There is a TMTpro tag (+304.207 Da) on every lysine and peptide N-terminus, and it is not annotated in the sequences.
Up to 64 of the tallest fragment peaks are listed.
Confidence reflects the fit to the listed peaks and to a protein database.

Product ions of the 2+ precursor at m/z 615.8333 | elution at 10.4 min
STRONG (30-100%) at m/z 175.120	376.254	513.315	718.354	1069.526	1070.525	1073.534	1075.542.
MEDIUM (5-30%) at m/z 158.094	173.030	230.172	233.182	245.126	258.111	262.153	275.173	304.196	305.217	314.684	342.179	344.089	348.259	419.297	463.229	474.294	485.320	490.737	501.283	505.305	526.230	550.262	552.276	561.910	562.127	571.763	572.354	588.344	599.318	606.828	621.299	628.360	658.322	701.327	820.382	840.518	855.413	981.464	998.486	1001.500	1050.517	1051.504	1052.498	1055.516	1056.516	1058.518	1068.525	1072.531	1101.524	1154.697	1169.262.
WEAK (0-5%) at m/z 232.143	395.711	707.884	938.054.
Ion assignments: y1 +R at 175.120; y2 +S at 262.153; y5 +GGS at 463.229; y6 +S at 550.262; y7 +A at 621.299; y8 +P at 718.354; y9 +H at 855.413; b1 +A at 376.254; b2 +H at 513.315; y1-NH3 at 158.094; y2-NH3 at 245.126; y8-NH3 at 701.327; a1 at 348.259; a2 at 485.320; p-H2O^2 at 606.828; cleaved tag at 305.217
Top candidate: AHPASGGSSR
Posterior probability: 99%
Elemental formula: C44[13C]7H84N16[15N]2O17 | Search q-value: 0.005 | Protein: Phosphopentomutase (Pgm2, Q7TSV4) | Protein's organism: Mus musculus

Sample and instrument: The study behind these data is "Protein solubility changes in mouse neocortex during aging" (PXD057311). The sample was obtained from Mus musculus. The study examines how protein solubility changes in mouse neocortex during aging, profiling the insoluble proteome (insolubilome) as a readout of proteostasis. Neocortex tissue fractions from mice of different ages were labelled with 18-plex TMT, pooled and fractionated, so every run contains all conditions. Sample details: run type: fraction series; material: neocortex; fraction: basic pH fraction 42. Enzymatic digestion was performed using trypsin. For these measurements the instrument was Orbitrap Exploris 480 and fragmentation was done by HCD.